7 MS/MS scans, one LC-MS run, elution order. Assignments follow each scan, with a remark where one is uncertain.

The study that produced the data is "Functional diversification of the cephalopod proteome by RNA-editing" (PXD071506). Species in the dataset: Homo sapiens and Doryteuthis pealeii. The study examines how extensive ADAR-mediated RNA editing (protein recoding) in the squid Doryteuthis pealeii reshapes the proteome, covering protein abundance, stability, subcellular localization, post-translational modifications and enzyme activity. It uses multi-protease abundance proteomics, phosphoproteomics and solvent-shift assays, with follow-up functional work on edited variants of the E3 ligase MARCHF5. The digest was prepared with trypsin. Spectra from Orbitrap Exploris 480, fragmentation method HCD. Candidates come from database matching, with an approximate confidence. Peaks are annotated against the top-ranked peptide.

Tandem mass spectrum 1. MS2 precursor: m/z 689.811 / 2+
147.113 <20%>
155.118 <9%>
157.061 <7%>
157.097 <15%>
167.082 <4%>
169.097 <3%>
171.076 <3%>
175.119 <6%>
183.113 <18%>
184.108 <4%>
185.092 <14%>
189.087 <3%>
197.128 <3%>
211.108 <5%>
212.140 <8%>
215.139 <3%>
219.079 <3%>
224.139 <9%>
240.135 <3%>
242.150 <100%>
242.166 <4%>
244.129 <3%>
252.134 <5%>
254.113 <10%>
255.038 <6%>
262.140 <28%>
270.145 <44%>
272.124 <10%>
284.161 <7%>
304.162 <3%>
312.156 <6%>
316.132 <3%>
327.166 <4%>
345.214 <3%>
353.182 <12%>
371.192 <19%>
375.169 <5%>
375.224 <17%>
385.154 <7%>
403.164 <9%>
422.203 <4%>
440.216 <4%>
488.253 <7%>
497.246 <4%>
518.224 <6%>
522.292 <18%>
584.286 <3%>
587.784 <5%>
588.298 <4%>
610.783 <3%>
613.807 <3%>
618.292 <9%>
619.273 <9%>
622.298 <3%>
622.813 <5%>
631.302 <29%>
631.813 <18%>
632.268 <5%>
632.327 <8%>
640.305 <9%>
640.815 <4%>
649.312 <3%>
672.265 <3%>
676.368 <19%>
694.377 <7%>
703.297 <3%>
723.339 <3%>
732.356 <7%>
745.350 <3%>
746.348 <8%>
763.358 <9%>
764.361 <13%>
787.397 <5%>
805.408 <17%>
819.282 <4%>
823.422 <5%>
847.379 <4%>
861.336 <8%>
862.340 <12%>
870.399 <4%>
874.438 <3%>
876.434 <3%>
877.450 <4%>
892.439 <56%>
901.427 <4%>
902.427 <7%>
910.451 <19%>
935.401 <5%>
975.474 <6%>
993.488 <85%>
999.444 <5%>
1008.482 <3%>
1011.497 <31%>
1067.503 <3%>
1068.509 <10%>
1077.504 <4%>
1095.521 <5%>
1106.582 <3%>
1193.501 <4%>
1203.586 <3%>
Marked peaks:
147.113 → y1
262.140 → y2
375.224 → y3
522.292 → y4
694.377 → y6
823.422 → y7
910.451 → y8
1011.497 → y9
255.038 → b2
244.129 → y2-18
676.368 → y6-18
805.408 → y7-18
892.439 → y8-18
993.488 → y9-18
497.246 → y9-18(2+)
1106.582 → y10-18
157.061 → b2-98
270.145 → b3-98
371.192 → b4-98
171.076 → internal TS-18
189.087 → internal TS
197.128 → internal IT-18
215.139 → internal IT
Assignment: SS[Phospho]ITSETAFIDK (prob. 75%) / S[Phospho]SITSETAFIDK (prob. 25%)
The site of the modification is ambiguous.
From protein: Neurofilament protein (NF220, Q25388)

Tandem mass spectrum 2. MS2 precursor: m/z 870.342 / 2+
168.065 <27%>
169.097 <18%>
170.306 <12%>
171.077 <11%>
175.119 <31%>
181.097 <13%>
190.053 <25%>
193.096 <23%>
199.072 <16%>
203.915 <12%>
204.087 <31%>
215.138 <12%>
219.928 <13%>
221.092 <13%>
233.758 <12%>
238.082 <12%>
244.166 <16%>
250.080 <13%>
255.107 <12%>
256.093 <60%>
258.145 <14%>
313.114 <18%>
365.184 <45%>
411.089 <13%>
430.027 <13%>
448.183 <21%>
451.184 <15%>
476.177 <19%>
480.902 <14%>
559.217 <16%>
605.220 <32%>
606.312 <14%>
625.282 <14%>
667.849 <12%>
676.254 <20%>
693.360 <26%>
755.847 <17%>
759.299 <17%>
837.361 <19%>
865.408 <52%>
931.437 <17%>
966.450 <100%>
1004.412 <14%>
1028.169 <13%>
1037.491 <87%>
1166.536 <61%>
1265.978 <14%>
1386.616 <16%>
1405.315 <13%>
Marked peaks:
365.184 → y3
693.360 → y6
865.408 → y8
966.450 → y9
1037.491 → y10
1166.536 → y11
1386.616 → y13
411.089 → b4
199.072 → b2-98
256.093 → b3-98
313.114 → b4-98
476.177 → b5-98
605.220 → b6-98
676.254 → b7-98
193.096 → internal GY-28
221.092 → internal GY
Assignment: S[Phospho]EGGYEATGDSQISMK (prob. 99%)
Share of listed intensity explained: 53% | From protein: 70 kDa neurofilament protein (Q01241)

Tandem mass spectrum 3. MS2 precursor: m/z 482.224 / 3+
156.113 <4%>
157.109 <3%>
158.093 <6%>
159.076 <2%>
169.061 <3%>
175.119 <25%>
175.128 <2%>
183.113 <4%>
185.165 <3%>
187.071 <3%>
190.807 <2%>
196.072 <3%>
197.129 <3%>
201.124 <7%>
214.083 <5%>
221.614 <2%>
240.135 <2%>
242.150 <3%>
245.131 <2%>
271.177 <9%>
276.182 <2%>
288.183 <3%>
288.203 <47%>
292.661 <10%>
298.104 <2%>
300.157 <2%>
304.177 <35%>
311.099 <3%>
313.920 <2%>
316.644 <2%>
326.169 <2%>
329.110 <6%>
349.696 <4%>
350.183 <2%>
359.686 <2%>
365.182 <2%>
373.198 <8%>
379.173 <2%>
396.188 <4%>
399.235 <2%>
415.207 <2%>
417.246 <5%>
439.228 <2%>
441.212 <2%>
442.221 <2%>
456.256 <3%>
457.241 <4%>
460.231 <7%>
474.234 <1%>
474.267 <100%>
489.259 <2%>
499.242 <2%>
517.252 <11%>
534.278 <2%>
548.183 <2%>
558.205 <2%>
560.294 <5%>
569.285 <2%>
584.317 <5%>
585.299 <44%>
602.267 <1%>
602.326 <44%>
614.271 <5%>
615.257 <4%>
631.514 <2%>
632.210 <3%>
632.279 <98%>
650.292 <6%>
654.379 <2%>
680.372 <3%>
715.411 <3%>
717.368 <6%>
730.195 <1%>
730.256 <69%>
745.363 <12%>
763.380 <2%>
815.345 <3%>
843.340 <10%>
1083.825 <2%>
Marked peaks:
175.119 → y1
288.203 → y2
417.246 → y3
474.267 → y4
602.326 → y5
715.411 → y6
304.177 → b2
558.205 → b4
730.256 → b6
843.340 → b7
157.109 → y1-18
158.093 → y1-17
271.177 → y2-17
399.235 → y3-18
456.256 → y4-18
457.241 → y4-17
584.317 → y5-18
585.299 → y5-17
292.661 → y5-18(2+)
349.696 → y6-17(2+)
373.198 → b3-98
460.231 → b4-98
517.252 → b5-98
632.279 → b6-98
316.644 → b6-98(2+)
745.363 → b7-98
276.182 → a2
815.345 → a7
159.076 → internal GE-28
169.061 → internal GE-18
187.071 → internal GE
242.150 → internal LQ
300.157 → internal GEL
Assignment: RFS[Phospho]SGDLQGELR (prob. 70%) / RFSS[Phospho]GDLQGELR (prob. 25%)
The site of the modification is ambiguous.

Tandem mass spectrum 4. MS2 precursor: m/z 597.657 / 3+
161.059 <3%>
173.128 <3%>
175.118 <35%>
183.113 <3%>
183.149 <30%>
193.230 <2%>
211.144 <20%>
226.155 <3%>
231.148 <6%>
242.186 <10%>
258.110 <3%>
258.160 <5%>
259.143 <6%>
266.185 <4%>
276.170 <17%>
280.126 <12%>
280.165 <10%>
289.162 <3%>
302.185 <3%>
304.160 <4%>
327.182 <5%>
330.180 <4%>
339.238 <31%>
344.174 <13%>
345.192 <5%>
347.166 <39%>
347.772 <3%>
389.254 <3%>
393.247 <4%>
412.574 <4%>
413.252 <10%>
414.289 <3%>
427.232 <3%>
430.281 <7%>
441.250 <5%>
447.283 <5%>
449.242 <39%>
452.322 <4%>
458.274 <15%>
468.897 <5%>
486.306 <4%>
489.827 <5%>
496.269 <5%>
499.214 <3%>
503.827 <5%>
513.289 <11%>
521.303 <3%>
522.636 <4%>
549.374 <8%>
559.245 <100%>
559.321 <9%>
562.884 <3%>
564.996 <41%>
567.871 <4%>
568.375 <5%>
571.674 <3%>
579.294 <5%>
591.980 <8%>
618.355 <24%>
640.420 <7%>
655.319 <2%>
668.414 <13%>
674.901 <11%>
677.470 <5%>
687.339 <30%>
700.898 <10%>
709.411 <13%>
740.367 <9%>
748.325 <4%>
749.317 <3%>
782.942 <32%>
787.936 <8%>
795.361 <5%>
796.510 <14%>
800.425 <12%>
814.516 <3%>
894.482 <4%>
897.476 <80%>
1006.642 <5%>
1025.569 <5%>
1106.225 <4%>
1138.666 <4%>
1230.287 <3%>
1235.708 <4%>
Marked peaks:
175.118 → y1
347.166 → y3
559.245 → y5
280.126 → y5(2+)
687.339 → y6
344.174 → y6(2+)
800.425 → y7
897.476 → y8
449.242 → y8(2+)
1025.569 → y9
513.289 → y9(2+)
1235.708 → y11
618.355 → y11(2+)
674.901 → y12(2+)
276.170 → b2
894.482 → b7
496.269 → b8(2+)
709.411 → y13-98(2+)
782.942 → y14-98(2+)
258.160 → b2-18
259.143 → b2-17
345.192 → b3-98
458.274 → b4-98
668.414 → b6-98
796.510 → b7-98
447.283 → b8-98(2+)
1006.642 → b9-98
503.827 → b9-98(2+)
567.871 → b10-98(2+)
564.996 → prec-98(3+)
591.980 → prec-17(3+)
183.149 → internal LP-28
211.144 → internal LP
226.155 → internal KP
242.186 → internal LK
339.238 → internal PLK
452.322 → internal LPLK
549.374 → internal PLKPI
677.470 → internal PLKPIK
568.375 → b10-98(2+) 13C
Assignment: KFS[Phospho]LPLKPIKPDGDR (prob. 99%)
Share of listed intensity explained: 79% | From protein: Kinesin-like protein unc-104 (B6RJZ4)

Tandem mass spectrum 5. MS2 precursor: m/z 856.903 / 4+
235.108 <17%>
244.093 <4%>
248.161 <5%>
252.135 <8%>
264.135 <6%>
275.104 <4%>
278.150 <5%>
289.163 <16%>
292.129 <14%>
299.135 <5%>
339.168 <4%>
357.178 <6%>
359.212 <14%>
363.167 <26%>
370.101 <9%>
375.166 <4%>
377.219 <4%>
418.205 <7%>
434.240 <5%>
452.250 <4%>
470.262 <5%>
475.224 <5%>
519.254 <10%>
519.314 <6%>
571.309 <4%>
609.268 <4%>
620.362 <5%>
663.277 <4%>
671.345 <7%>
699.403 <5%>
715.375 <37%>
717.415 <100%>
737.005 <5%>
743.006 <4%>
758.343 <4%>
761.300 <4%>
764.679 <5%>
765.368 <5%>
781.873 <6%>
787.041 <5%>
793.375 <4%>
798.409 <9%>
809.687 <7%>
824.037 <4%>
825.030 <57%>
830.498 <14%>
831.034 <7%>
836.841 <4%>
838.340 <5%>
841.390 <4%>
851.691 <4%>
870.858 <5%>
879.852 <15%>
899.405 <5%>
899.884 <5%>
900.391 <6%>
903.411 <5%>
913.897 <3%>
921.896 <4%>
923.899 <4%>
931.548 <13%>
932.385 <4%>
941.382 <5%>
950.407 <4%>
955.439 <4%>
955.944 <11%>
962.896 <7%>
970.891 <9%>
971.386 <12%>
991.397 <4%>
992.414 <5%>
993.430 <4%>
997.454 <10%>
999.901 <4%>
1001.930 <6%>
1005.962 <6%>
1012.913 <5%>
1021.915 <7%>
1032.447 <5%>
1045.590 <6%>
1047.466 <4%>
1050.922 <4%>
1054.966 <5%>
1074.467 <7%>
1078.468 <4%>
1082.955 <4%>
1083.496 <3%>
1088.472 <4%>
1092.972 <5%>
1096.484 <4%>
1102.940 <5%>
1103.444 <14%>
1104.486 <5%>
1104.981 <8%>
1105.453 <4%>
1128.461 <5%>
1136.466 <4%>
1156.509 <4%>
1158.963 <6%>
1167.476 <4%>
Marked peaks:
248.161 → y2
519.314 → y5
620.362 → y6
717.415 → y7
359.212 → y7(2+)
830.498 → y8
931.548 → y9
1045.590 → y10
370.101 → b3
663.277 → b6
992.414 → b9
1082.955 → b20(2+)
699.403 → y7-18
357.178 → internal DQL
470.262 → internal PTASI
571.309 → internal PTASIT
Assignment: TST[Phospho]PPVNNTDQLSSHPASSYNTNTLPTASITK (prob. 45%) / TS[Phospho]TPPVNNTDQLSSHPASSYNTNTLPTASITK (prob. 30%) / T[Phospho]STPPVNNTDQLSSHPASSYNTNTLPTASITK (prob. 10%)
The site of the modification is ambiguous.
From protein: Discs large (Dlg, A0A8E6P5C4)

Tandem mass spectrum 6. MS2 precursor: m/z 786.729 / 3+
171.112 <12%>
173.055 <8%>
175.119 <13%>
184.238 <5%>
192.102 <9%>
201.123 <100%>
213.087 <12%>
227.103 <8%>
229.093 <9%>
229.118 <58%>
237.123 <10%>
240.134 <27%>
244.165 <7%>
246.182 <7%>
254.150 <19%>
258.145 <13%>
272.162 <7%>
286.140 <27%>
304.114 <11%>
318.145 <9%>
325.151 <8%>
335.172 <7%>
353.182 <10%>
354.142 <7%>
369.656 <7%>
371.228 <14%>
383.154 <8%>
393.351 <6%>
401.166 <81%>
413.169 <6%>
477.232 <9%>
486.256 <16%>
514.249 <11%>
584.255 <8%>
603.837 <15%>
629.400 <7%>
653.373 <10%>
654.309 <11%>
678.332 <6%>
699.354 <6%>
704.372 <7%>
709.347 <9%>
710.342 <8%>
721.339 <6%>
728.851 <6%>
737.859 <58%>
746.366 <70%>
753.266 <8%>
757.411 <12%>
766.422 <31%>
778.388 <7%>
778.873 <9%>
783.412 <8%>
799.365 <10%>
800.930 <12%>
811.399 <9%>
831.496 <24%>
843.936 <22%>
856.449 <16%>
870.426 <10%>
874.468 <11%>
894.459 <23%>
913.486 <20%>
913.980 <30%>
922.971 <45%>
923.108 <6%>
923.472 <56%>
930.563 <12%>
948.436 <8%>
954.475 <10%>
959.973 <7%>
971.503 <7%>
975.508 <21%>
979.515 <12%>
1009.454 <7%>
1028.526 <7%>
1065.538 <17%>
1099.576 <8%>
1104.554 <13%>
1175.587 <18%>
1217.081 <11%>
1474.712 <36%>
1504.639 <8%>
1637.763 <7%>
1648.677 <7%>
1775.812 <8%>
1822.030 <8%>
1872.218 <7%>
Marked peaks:
477.232 → y5
746.366 → y8
874.468 → y9
975.508 → y10
1104.554 → y11
1175.587 → y12
709.347 → y15(2+)
1474.712 → y16
737.859 → y16(2+)
843.936 → y18(2+)
894.459 → y19(2+)
922.971 → y20(2+)
979.515 → y21(2+)
1065.538 → y23(2+)
229.118 → b2
286.140 → b3
401.166 → b4
514.249 → b5
856.449 → y9-18
728.851 → y16-18(2+)
778.388 → y17-18(2+)
778.873 → y17-17(2+)
383.154 → b4-18
654.309 → b7-18
201.123 → a2
258.145 → a3
486.256 → a5
171.112 → internal LG
173.055 → internal GD
229.093 → internal GGN
254.150 → internal IGT-18
272.162 → internal IGT
371.228 → internal GTIV
923.472 → y20(2+) 13C
Assignment: DLGDIGTIVGGNAAETKPTAGSGEK (prob. 99%)
Share of listed intensity explained: 61% | From protein: Kinesin heavy chain (P21613)

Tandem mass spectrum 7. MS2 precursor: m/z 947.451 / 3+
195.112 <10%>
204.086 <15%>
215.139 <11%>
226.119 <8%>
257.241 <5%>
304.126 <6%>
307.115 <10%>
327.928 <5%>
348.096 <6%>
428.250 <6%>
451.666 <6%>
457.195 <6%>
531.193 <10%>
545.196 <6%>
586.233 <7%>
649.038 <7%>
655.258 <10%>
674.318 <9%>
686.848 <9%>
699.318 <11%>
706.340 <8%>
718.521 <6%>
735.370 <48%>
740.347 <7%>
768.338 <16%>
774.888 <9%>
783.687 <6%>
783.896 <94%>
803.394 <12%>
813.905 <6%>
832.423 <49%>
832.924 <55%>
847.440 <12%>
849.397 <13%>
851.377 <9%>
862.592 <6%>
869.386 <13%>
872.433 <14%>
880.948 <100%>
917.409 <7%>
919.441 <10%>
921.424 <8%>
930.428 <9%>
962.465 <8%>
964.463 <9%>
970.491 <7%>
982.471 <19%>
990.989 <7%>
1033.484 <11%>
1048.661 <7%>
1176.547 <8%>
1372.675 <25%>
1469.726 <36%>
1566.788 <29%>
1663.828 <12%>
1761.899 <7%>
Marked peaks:
847.440 → y8
962.465 → y9
1033.484 → y10
1372.675 → y13
686.848 → y13(2+)
1469.726 → y14
735.370 → y14(2+)
1566.788 → y15
783.896 → y15(2+)
1663.828 → y16
832.423 → y16(2+)
880.948 → y17(2+)
215.139 → b2
774.888 → y15-18(2+)
872.433 → y17-17(2+)
740.347 → b7-98
869.386 → b8-98
982.471 → b9-98
195.112 → internal PP
457.195 → internal PTEE
586.233 → internal PTEEE
699.318 → internal PTEEEL
832.924 → y16(2+) 13C
Assignment: TLS[Phospho]PTEEELPPPPPELADSNQGGTKR (prob. 75%) / TLSPT[Phospho]EEELPPPPPELADSNQGGTKR (prob. 10%)
The site of the modification is ambiguous.
From protein: Discs large (Dlg, A0A8E6P5C4)